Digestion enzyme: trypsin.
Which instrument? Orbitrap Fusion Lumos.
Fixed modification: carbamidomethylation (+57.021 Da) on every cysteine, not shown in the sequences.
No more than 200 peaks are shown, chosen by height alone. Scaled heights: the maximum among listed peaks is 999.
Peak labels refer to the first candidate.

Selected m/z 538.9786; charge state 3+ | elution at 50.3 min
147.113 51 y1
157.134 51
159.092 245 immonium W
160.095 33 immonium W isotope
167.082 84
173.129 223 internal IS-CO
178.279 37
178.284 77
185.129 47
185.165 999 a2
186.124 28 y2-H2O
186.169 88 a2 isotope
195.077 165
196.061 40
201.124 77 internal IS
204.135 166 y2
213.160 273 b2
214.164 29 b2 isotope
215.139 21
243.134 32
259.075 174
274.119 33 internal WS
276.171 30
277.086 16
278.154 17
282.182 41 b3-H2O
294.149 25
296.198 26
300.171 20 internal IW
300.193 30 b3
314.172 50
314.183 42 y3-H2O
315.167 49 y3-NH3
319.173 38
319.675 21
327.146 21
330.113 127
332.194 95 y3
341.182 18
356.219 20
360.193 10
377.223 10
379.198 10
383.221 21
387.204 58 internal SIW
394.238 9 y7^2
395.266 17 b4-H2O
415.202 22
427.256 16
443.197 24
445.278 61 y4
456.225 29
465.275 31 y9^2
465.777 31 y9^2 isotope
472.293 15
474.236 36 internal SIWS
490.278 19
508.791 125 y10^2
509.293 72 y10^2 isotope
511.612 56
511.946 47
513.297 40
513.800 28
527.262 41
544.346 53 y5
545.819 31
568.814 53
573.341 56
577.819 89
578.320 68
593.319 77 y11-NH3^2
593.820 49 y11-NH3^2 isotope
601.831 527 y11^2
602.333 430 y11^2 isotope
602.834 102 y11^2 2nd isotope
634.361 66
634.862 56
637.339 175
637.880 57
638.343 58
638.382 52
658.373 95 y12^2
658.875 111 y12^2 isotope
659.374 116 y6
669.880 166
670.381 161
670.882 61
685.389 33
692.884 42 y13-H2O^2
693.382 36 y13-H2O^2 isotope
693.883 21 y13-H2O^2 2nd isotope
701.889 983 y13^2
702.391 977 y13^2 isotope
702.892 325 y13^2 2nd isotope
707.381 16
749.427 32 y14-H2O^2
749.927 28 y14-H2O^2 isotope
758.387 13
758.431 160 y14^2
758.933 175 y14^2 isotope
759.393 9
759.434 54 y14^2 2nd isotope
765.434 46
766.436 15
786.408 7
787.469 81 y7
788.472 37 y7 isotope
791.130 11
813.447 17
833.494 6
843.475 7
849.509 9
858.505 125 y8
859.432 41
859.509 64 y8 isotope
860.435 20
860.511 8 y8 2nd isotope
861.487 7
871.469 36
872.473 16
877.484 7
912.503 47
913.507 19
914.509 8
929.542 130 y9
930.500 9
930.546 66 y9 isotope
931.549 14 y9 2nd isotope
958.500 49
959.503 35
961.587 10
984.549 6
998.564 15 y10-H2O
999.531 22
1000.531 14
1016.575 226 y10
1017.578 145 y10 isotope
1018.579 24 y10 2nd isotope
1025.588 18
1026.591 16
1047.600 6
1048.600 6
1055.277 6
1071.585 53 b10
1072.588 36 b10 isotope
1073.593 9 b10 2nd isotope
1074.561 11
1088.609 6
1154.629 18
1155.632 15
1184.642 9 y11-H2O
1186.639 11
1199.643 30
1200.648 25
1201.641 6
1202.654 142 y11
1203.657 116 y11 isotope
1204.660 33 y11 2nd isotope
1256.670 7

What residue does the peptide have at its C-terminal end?
Lysine (K).

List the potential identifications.
VISIWSAAKDVIQGK (99%)

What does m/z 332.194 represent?
m/z 332.194: y3, the last 3 residues (QGK), charge 1+.

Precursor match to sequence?
Error -0.1 ppm vs. calculated m/z 538.9786.

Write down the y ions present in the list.
y1, y2, y3, y4, y5, y6, y7, y8, y9, y10, y11, y12, y13 and y14.

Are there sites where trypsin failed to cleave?
1 altogether: after K9.